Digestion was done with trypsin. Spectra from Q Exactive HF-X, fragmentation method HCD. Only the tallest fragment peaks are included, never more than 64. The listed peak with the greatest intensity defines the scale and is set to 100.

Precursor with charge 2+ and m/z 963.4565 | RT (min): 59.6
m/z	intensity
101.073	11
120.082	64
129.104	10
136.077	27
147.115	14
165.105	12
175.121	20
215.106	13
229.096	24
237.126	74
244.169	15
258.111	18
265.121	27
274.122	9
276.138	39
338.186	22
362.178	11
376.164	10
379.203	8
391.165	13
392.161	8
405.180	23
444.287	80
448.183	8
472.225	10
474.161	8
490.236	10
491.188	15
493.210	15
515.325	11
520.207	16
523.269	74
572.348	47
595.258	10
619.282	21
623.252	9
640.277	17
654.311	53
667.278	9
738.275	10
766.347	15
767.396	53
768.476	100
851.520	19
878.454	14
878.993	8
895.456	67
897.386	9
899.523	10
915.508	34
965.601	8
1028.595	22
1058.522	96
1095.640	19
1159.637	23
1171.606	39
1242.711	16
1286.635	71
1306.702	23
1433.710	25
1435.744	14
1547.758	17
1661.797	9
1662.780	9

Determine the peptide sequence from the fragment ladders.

Neutral mass 1924.898 Da (precursor m/z 963.4565, 2+).

Series: y; read from: C-terminus; start: water plus a proton (19.018):
y1 175.121: +156.103 = R
y2 338.186: +163.065 = Y
y4 523.269: +185.083 = perhaps A + N, or G + Q (order unknown)
y5 654.311: +131.042 = M
y6 767.396: +113.085 = L/I
y7 895.456: +128.060 = Q
y8 1058.522: +163.066 = Y
y9 1171.606: +113.084 = L/I
y10 1286.635: +115.029 = D
y11 1433.710: +147.075 = F
y12 1547.758: +114.048 = N
y13 1661.797: +114.039 = N
Whole peptide (MH+) minus the last y ion: 264.11 = perhaps T + Y (order unknown)

The b ions, taken from the N-terminus, build up from a proton (1.007):
b2 265.121: +264.114 = perhaps T + Y (order unknown)
b4 493.210: +228.089 = perhaps M + P, or N + N (order unknown)
b5 640.277: +147.067 = F

That gives [gap 264.114]NNFDLYQLM[gap 185.083]YR; these steps do not settle the rest. Leu and Ile weigh the same, so both are written L.

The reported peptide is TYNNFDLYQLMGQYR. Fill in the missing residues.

TY weighs 264.111, for the gap of 264.114.
GQ weighs 185.080, for the gap of 185.083.
The whole peptide comes to 1924.878 Da, against 1924.898 measured.

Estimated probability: 0.99
Peaks accounted for:
1058.522 y8
523.269 y4
237.126 a2
1286.635 y10
895.456 y7
120.082 imm. F
767.396 y6
654.311 y5
1171.606 y9
265.121 b2
136.077 imm. Y
1433.710 y11
229.096 int NN
338.186 y2
175.121 y1
1547.758 y12
640.277 b5
493.210 b4
101.073 imm. Q
738.275 b6-NH3
376.164 int NNF
1661.797 y13
623.252 b5-NH3
392.161 int YNN
Probably mixed in: VDFQEFM[+15.9949]IMPVGAPTVK/2 at m/z 962.99, with y1 147.115, b2 215.106, b3 362.178, y4 444.287, b4 490.236, y5 515.325, y6 572.348, b5 619.282, b6 766.347, y8 768.476, y11 1159.637, y12 1306.702, y13 1435.744